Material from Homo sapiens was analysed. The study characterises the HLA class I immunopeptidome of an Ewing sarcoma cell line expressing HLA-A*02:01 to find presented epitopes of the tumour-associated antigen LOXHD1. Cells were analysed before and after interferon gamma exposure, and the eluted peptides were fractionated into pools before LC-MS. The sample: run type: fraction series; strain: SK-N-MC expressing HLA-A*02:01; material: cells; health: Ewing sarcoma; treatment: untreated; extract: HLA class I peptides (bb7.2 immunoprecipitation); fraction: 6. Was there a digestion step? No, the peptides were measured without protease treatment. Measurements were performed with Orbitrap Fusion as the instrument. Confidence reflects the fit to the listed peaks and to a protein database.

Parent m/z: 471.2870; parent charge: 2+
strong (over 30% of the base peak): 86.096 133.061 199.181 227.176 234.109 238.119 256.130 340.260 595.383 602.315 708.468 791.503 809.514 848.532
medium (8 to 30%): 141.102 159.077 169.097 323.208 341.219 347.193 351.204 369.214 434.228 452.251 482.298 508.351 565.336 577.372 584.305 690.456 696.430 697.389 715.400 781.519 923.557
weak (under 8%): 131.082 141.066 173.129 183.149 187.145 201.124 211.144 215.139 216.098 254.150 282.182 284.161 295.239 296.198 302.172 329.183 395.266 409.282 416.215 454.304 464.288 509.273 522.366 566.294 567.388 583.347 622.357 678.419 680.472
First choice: LLLPASLTGG (confident)
Mods: none
Molecular formula: C43H76N10O13
Error: +0.1 ppm
Matched intensity: 86%
Taxon: Homo sapiens
Measured neutral mass: 940.559 Da
Residues the ladder does not order: P4-A5
Annotated peaks:
y2 +GG 133.061
y3 +T 234.109
y4 +L 347.193
y5 +S 434.228
y7 +PA 602.315
y8 +L 715.400
b2 +LL 227.176
b3 +L 340.260
b5 +PA 508.351
b6 +S 595.383
b7 +L 708.468
b8 +T 809.514
y3-H2O 216.098
y4-H2O 329.183
y5-H2O 416.215
y7-H2O 584.305
y8-H2O 697.389
b6-H2O 577.372
b7-H2O 690.456
b8-H2O 791.503
b9-H2O 848.532
a2 199.181
a6 567.388
a7 680.472
a8 781.519
internal AS-CO 131.082
internal AS-H2O 141.066
internal PA-CO 141.102
internal AS 159.077
internal PA 169.097
internal SL-CO 173.129
internal LP-CO 183.149
internal LT-CO 187.145
internal SL 201.124
internal LP 211.144
internal LT 215.139
internal PAS-H2O 238.119
internal PAS 256.130
internal LPA 282.182
internal SLT-H2O 284.161
internal SLT 302.172
internal LPAS 369.214
internal LLPA 395.266
imm L/I 86.096